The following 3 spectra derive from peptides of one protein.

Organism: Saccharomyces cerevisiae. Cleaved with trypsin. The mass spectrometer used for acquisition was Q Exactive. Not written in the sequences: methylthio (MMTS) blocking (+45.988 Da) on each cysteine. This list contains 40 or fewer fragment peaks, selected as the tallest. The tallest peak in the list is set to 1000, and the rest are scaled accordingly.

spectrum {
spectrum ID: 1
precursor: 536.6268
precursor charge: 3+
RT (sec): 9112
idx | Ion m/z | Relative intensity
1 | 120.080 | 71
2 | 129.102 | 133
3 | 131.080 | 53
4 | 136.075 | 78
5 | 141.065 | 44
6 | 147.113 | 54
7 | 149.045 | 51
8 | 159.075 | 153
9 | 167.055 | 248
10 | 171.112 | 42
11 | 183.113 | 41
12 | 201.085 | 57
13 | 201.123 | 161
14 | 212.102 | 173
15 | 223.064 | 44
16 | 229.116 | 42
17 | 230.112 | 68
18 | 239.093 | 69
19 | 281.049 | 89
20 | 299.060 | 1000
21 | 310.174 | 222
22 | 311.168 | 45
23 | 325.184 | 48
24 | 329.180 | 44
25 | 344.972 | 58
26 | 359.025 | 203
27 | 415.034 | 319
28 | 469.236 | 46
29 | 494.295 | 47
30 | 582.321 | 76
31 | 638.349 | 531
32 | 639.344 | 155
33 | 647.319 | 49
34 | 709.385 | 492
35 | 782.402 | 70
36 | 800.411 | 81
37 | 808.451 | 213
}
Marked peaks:
- 129.10: y1-18
- 131.08: a2
- 136.08: imm. Y
- 141.07: b2-18
- 147.11: y1
- 159.08: b2
- 171.11: internal LG
- 183.11: internal SL-18
- 201.09: internal AE
- 201.12: internal SL
- 212.10: b3-18
- 229.12: internal EV
- 230.11: b3
- 310.17: y2
- 311.17: y6-17(2+)
- 325.18: b4-18
- 329.18: internal SALG
- 469.24: b6-18
- 494.30: y4
- 582.32: b7-18
- 638.35: y6
- 709.39: y7
- 782.40: b9-18
- 800.41: b9
- 808.45: y8
Proposed sequence: ASALGSLAEVAGSALYK
Match confidence: 0.99
Other possibilities: none

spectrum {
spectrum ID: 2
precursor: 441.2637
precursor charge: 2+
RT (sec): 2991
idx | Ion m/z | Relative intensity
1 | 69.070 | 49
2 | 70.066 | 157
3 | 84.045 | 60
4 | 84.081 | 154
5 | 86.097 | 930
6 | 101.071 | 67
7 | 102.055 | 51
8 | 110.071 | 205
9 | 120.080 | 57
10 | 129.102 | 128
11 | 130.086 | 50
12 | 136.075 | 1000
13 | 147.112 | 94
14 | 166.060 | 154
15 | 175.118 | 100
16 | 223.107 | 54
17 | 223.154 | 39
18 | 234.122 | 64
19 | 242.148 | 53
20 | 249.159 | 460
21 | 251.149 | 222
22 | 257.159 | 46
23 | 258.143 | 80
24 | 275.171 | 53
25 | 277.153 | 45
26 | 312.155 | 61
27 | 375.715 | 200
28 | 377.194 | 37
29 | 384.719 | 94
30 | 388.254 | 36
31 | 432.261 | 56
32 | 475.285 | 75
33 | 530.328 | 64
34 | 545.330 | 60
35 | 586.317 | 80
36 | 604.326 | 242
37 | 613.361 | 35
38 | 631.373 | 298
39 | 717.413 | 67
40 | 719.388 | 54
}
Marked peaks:
- 84.05: imm. E-18
- 86.10: imm. L/I
- 102.06: imm. E
- 110.07: imm. H
- 175.12: y1
- 223.15: a2
- 251.15: b2
- 375.72: y6-18(2+)
- 384.72: y6(2+)
- 432.26: precursor-18(2+)
- 530.33: y4
- 613.36: y5-18
- 631.37: y5
Proposed sequence: IHTIIER
Match confidence: 0.98
Other possibilities: none
Likely interfering peptide: YIESLQK/2 at m/z 440.74, with y1 147.11, y2 275.17, b2 277.15, y3 388.25, y4 475.29, y5 604.33, y6 717.41

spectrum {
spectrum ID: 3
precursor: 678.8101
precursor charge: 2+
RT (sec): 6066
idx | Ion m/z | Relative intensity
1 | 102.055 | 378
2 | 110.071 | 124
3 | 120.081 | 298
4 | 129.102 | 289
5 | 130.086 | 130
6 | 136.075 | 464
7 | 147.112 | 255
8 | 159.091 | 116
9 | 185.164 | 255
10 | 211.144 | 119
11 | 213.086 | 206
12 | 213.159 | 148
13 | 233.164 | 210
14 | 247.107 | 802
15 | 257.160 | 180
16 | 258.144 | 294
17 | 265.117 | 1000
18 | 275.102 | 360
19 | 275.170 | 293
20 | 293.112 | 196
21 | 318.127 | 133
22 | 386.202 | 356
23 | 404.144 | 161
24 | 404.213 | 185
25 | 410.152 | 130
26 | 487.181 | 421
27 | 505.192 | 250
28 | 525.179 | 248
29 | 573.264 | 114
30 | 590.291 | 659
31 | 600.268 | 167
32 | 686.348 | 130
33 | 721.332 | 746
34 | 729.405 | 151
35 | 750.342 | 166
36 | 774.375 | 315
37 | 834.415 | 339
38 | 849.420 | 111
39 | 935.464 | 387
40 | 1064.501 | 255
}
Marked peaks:
- 102.06: a1
- 129.10: y1-18
- 130.09: y1-17
- 136.08: imm. Y
- 147.11: y1
- 159.09: imm. W
- 257.16: y2-18
- 258.14: y2-17
- 265.12: a2
- 275.10: b2-18
- 275.17: y2
- 293.11: b2
- 318.13: internal MW
- 386.20: y3-18
- 404.14: b3-18
- 404.21: y3
- 505.19: b4-18
- 573.26: y4-17
- 590.29: y4
- 721.33: y5
- 834.42: y6
- 935.46: y7
- 1064.50: y8
Proposed sequence: EYETLMWEQK
Match confidence: 0.99
Other possibilities: none

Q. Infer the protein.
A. eIF-2-alpha kinase activator GCN1 (GCN1, P33892).